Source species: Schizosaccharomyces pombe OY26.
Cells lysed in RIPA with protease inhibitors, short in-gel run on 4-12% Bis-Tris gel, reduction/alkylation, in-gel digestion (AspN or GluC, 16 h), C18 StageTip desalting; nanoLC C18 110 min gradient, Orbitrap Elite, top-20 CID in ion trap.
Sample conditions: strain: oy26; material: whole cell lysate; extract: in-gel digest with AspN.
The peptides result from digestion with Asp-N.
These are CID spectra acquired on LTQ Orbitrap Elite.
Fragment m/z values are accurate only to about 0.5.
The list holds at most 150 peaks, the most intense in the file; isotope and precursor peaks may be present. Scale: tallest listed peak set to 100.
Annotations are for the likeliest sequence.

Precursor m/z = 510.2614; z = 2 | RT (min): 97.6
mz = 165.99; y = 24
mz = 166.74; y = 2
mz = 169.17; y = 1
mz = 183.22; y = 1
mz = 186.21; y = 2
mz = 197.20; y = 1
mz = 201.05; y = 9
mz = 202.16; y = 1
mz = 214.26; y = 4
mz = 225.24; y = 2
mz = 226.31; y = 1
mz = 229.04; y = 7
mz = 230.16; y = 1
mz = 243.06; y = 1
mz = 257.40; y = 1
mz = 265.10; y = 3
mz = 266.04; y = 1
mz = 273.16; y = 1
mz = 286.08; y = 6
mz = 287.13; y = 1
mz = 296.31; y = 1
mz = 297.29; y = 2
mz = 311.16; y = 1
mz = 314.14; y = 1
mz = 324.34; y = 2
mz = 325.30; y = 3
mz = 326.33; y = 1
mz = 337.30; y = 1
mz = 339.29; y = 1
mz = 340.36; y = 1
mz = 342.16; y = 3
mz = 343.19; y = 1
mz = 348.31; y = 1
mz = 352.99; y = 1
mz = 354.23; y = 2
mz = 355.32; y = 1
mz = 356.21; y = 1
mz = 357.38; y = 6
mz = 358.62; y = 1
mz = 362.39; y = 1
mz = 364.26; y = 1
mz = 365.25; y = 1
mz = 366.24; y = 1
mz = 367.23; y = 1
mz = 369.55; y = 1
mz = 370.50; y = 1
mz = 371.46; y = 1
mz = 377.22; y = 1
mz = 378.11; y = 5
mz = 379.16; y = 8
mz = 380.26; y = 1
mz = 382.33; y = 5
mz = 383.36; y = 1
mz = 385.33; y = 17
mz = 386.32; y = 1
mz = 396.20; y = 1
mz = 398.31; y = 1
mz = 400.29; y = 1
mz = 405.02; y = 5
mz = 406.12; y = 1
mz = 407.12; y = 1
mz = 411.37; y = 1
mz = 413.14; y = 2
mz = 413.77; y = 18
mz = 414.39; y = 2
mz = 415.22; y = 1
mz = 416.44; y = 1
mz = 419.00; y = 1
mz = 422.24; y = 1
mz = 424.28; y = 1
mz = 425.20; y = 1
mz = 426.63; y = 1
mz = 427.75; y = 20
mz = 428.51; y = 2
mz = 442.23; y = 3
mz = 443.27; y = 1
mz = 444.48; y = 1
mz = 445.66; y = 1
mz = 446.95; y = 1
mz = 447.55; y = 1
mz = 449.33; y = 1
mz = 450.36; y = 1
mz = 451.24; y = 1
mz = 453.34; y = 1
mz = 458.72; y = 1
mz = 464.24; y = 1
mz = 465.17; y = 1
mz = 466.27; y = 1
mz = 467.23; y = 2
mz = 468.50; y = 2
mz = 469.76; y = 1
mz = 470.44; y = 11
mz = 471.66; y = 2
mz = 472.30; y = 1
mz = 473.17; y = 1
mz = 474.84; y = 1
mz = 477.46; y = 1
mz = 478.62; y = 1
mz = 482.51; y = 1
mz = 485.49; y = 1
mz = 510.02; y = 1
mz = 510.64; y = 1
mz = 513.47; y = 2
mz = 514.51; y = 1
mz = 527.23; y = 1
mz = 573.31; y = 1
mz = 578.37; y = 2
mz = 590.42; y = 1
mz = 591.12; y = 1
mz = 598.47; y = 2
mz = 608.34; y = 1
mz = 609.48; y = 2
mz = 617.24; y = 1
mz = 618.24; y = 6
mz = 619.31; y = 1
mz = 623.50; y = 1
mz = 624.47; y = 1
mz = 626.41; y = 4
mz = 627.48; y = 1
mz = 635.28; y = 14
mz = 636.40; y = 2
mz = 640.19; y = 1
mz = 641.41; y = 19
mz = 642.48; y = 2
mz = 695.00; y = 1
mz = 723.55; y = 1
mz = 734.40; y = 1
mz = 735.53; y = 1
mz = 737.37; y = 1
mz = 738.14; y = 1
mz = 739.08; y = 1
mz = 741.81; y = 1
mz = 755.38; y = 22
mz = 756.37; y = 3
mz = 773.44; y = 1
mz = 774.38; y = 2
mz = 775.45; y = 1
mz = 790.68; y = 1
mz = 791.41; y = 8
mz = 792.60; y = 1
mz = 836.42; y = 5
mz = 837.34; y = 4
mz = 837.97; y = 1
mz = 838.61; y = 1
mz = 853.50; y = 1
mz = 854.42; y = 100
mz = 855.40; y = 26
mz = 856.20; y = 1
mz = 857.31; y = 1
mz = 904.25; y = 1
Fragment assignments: 165.99 [y1] | 265.10 [y2] | 379.16 [y3] | 635.28 [y6] | 791.41 [y8] | 229.04 [b2] | 286.08 [b3] | 385.33 [b4] | 442.23 [b5] | 641.41 [b7] | 755.38 [b8] | 854.42 [b9] | 618.24 [y6-NH3] | 836.42 [b9-H2O] | 201.05 [a2] | 380.26 [y3 isotope] | 386.32 [b4 isotope] | 443.27 [b5 isotope] | 619.31 [y6-NH3 isotope] | 636.40 [y6 isotope] | 642.48 [b7 isotope] | 756.37 [b8 isotope] | 792.60 [y8 isotope] | 855.40 [b9 isotope]
Proposed peptide: DIGVGAQNVF
Match confidence: 99%
Modifications: none
Elemental formula: C45H70N12O15
Monoisotopic mass: 1018.5084 Da
Precursor error: -0.1 ppm
Matched intensity: 61%
Backbone bonds with an ion: 7 of 9
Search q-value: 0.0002
Source protein: Triosephosphate isomerase (tpi1, P07669)
Measured neutral mass: 1018.508 Da
Order taken from the database: D1-I2, A6-Q7